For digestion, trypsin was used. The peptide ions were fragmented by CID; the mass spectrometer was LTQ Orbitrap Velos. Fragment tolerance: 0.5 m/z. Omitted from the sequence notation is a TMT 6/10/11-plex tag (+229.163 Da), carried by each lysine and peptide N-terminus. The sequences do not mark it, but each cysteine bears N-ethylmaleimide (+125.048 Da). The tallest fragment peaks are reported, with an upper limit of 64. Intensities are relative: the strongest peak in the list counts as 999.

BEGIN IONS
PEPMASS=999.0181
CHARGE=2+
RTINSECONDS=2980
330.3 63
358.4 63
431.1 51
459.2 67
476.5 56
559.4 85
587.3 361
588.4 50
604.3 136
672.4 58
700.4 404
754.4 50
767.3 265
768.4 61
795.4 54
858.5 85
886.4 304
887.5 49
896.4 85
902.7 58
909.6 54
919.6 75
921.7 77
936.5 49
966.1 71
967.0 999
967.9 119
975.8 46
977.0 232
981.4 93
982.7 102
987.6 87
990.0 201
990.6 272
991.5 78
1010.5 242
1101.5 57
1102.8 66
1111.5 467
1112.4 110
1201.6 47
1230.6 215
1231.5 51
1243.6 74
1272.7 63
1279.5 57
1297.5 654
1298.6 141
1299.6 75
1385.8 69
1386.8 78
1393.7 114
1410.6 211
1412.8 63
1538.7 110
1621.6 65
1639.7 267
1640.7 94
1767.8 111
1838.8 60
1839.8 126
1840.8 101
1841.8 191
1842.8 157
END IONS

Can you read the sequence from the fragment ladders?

The precursor at m/z 999.0181, charge 2+, has a neutral mass of 1996.022 Da.

y series, C-terminal end first, starting from the mass of water plus a proton (19.018):
y2 604.3: +585.3 = a gap (could be C(+125.05) + K(+229.16), in either order)
y3 767.3: +163.0 = Y
y4 896.4: +129.1 = E
y5 1010.5: +114.1 = N
y6 1111.5: +101.0 = T
y7 1297.5: +186.0 = W
y8 1410.6: +113.1 = L/I
y9 1538.7: +128.1 = Q
y10 1639.7: +101.0 = T
From the final y ion to the full peptide (MH+): 357.3 = Q with the terminal +229.16

b series, N-terminal residue first, counted from a proton (1.007):
b2 459.2: +458.2 = a gap (could be D + N, or Q + T, after taking off the terminal +229.16, in either order)
b3 587.3: +128.1 = Q
b4 700.4: +113.1 = L/I
b5 886.4: +186.0 = W
b6 987.6: +101.2 = T
b7 1101.5: +113.9 = N
b8 1230.6: +129.1 = E
b9 1393.7: +163.1 = Y
b10 1621.6: +227.9 = C(+125.05)
Taking water and the last b ion from MH+ leaves 357.4 = K(+229.16)

With a calculated mass of 1996.013 Da, QTQLWTNEYCK is the matched peptide. Note that the steps do not separate L from I.

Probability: 99%
Annotated peaks:
330.3,a1
431.1,a2
459.2,b2
559.4,a3
587.3,b3
588.4,b3 isotope
604.3,y2
672.4,a4
700.4,b4
767.3,y3
768.4,y3 isotope
858.5,a5
886.4,b5
887.5,b5 isotope
896.4,y4
987.6,b6
990.0,precursor-H2O++
1010.5,y5
1101.5,b7
1111.5,y6
1112.4,y6 isotope
1230.6,b8
1231.5,b8 isotope
1279.5,y7-H2O
1297.5,y7
1298.6,y7 isotope
1393.7,b9
1410.6,y8
1538.7,y9
1621.6,b10
1639.7,y10
1640.7,y10 isotope